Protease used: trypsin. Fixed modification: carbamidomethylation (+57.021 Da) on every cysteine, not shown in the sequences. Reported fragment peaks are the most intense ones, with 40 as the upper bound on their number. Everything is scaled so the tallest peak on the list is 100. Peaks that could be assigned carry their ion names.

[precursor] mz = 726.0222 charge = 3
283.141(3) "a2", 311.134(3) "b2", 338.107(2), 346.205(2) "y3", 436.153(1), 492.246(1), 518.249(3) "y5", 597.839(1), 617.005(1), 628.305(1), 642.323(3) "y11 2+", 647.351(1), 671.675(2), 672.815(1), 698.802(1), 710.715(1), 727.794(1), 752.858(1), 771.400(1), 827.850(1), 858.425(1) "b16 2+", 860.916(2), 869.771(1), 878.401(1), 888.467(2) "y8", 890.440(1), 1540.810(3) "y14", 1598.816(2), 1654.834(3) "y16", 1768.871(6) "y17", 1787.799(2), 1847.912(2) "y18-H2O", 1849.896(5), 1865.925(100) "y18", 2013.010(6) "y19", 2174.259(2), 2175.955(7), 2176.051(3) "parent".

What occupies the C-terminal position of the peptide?
Lysine, K.

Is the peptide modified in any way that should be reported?
No.

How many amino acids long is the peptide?
The peptide has 20 residues.

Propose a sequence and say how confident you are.
YFPNGGGSIFTFEIKGDAQK (confidence 0.99)

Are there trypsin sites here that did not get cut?
missed=1; after K15.

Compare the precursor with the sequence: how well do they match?
Expected m/z 726.0285; deviation -8.7 ppm.

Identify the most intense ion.
m/z 1865.925 = y18; the last 18 residues (PNGGGSIFTFEIKGDAQK), charge 1+.

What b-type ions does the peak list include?
b2 and b16.